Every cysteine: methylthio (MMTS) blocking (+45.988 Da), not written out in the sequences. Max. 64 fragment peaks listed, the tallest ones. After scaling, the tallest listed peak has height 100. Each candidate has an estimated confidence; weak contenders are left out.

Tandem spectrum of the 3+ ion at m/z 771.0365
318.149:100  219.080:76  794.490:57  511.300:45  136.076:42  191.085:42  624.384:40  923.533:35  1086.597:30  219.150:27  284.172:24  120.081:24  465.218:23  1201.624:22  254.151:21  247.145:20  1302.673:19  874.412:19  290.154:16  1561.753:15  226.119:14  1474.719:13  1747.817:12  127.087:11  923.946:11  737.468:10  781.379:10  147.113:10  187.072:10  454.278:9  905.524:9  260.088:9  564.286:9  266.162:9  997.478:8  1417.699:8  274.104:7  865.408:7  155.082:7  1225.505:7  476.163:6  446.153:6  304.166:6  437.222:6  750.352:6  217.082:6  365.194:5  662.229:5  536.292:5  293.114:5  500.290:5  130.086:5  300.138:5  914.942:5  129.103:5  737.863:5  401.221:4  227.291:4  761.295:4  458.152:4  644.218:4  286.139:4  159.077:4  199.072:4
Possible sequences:
1. M[Oxidation]AVFVGESGDTDYEGLLGGLHK - near certain
Mods: oxidation on M1 | Theoretical neutral mass: 2310.0838 Da | Precursor error: +1.7 ppm | Share of listed intensity explained: 94% | Cleavages seen: 18 of 21
Identified fragments: imm(F) at 120.081, y1-H2O at 129.103, y1-NH3 at 130.086, imm(Y) at 136.076, y1 at 147.113, b2-CH4SO at 155.082, GE-CO internal at 159.077, GE internal at 187.072, a2 at 191.085, ES-H2O internal at 199.072, ES internal at 217.082, b2 at 219.080, VF-CO internal at 219.150, VF internal at 247.145, b3-CH4SO at 254.151, SGD internal at 260.088, y2-H2O at 266.162, GES internal at 274.104, y2 at 284.172, VGE internal at 286.139, a3 at 290.154, YE internal at 293.114, b3-H2O at 300.138, FVG internal at 304.166, b3 at 318.149, GGLH internal at 365.194, b4-CH4SO at 401.221, a4 at 437.222, y4 at 454.278, b4 at 465.218, b5-CH4SO at 500.290, y5 at 511.300, a5 at 536.292, b5 at 564.286, y6 at 624.384, y7 at 737.468, y14^2 at 737.863, b7 at 750.352, y15^2 at 781.379, y8 at 794.490, y17-H2O^2 at 865.408, y17^2 at 874.412, y9-H2O at 905.524, y18-H2O^2 at 914.942, y9 at 923.533, y18^2 at 923.946, y19^2 at 997.478, y10 at 1086.597, y11 at 1201.624, b12 at 1225.505, y12 at 1302.673, y13 at 1417.699, y14 at 1474.719, y15 at 1561.753, y17 at 1747.817

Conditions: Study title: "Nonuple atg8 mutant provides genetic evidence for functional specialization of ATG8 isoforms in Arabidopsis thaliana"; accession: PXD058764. Species: Arabidopsis thaliana. Conditions of this sample: strain: Col-0; material: seedlings, 7-day-old; extract: streptavidin pull-down of biotinylated proteins, on-bead trypsin digest. The protein sample was treated with trypsin for digestion. Instrument: Orbitrap Exploris 480; fragmentation: HCD.